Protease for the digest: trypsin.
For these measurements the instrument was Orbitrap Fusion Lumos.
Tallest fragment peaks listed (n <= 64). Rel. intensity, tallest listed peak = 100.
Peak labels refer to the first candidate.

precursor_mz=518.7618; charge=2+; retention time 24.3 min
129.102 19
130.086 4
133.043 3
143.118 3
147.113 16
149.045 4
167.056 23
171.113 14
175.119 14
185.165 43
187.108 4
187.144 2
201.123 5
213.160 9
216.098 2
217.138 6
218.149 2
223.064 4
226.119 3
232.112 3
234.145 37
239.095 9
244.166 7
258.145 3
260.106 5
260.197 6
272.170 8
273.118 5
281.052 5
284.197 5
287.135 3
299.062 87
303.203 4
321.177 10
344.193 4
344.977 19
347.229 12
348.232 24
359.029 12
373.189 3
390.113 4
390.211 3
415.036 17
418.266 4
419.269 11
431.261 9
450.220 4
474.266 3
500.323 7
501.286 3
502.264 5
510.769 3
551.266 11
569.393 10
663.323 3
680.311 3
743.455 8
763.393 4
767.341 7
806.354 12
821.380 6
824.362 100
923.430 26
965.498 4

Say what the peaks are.
147.11 [y1], 234.15 [y2], 321.18 [y3], 450.22 [y4], 551.27 [y5], 680.31 [y6], 767.34 [y7], 824.36 [y8], 923.43 [y9], 213.16 [b2], 129.10 [y1-H2O], 130.09 [y1-NH3], 806.35 [y8-H2O], 185.17 [a2]

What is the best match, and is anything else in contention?
IVGSETESSK, probability 99%

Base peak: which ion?
mz=824.362; ion=y8; description=the last 8 residues (GSETESSK), charge 1+